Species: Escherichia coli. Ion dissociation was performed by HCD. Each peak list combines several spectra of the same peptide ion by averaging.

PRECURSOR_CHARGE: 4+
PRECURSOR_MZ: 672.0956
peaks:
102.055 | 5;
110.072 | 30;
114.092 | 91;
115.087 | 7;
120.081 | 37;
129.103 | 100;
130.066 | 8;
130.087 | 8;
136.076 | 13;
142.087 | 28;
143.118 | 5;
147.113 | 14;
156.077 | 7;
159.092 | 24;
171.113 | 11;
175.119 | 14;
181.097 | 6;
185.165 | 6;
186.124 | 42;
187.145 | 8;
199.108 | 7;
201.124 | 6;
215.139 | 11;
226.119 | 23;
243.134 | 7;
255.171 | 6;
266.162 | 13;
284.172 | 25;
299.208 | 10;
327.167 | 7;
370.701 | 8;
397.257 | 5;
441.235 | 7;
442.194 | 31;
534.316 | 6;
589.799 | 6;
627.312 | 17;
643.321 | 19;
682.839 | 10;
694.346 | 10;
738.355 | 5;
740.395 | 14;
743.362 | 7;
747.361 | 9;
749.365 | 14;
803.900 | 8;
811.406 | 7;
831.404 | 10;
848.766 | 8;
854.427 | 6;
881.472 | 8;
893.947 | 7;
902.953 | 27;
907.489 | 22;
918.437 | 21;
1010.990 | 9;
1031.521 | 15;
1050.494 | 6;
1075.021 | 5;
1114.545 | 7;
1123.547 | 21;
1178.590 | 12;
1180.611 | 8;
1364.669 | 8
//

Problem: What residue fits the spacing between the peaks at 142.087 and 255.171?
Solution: The residue mass of leucine or isoleucine (L/I) is 113.084, which matches the gap of 113.084.

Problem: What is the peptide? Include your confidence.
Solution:
#1 (ac)-VLGKPQTDPTLEWFLSHC(cam)HIHK	high

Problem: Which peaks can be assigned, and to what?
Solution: 129.103: y1-H2O, 114.092: a1, 186.124: internal GK, 120.081: imm(F), 442.194: internal PQTD, 110.072: imm(H), 142.087: b1, 902.953: y14++, 284.172: y2, 159.092: imm(W), 226.119: internal PQ, 1123.547: y18++, 918.437: y7, 627.312: internal PTLEW, 1031.521: y8, 749.365: y18+++, 147.113: y1, 266.162: y2-H2O, 1178.590: y9, 215.139: internal TL, 171.113: internal LG, 831.404: y6, 299.208: internal LGK, 682.839: y10++, 694.346: y5, 1010.990: y16++, 747.361: y11++, 803.900: y12++, 848.766: y21+++, 881.472: b8, 130.087: y1-NH3, 1364.669: y10, 187.145: internal TL-CO, 199.108: internal PT, 1114.545: y18-H2O++, 243.134: internal LE, 441.235: internal PTLE, 893.947: y14-H2O++, 327.167: internal PQT, 589.799: y9++, 255.171: b2, 201.124: internal LS, 854.427: y13++, 534.316: y4, 181.097: internal PT-H2O, 1075.021: y17++, 143.118: internal LG-CO, 738.355: y11-H2O++, 102.055: imm(E), 397.257: y3